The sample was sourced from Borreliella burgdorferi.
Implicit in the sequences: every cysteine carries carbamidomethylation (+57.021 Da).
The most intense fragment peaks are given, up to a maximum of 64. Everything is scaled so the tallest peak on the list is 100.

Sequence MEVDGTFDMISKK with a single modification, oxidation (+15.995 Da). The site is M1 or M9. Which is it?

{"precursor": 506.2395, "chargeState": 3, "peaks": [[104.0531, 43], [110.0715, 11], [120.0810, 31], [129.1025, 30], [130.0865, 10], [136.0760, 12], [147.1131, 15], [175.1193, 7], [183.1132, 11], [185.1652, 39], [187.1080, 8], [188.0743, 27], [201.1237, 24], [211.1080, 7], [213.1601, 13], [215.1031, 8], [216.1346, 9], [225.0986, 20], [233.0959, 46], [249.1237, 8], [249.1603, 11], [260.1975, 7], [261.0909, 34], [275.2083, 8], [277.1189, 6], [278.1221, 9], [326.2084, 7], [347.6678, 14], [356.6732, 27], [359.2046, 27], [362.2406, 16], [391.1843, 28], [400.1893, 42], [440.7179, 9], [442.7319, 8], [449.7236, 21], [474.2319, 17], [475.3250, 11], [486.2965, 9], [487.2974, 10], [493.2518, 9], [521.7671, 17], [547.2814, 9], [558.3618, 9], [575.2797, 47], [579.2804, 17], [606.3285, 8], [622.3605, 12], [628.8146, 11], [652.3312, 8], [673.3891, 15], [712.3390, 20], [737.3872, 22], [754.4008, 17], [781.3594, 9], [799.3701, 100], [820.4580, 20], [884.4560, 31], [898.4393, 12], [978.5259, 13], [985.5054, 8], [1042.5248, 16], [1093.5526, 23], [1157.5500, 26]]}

The site is M9: MEVDGTFDM(+15.99)ISKK. The ion evidence from b2 at 261.0909, y7 at 884.4560 and y10 at 1157.5500 matches a modified M9 and not a modification on M1.

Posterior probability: 0.99
Assigned peaks:
m/z 104.0531: immonium M
m/z 120.0810: immonium F
m/z 129.1025: y1-H2O
m/z 130.0865: y1-NH3
m/z 147.1131: y1
m/z 233.0959: a2
m/z 261.0909: b2
m/z 275.2083: y2
m/z 362.2406: y3
m/z 442.7319: y7++
m/z 475.3250: y4
m/z 493.2518: y8++
m/z 521.7671: y9++
m/z 547.2814: y10-CH4SO++
m/z 558.3618: y5-CH4SO
m/z 579.2804: y10++
m/z 622.3605: y5
m/z 628.8146: y11++
m/z 673.3891: y6-CH4SO
m/z 737.3872: y6
m/z 820.4580: y7-CH4SO
m/z 884.4560: y7
m/z 978.5259: y9-CH4SO
m/z 985.5054: y8
m/z 1042.5248: y9
m/z 1093.5526: y10-CH4SO
m/z 1157.5500: y10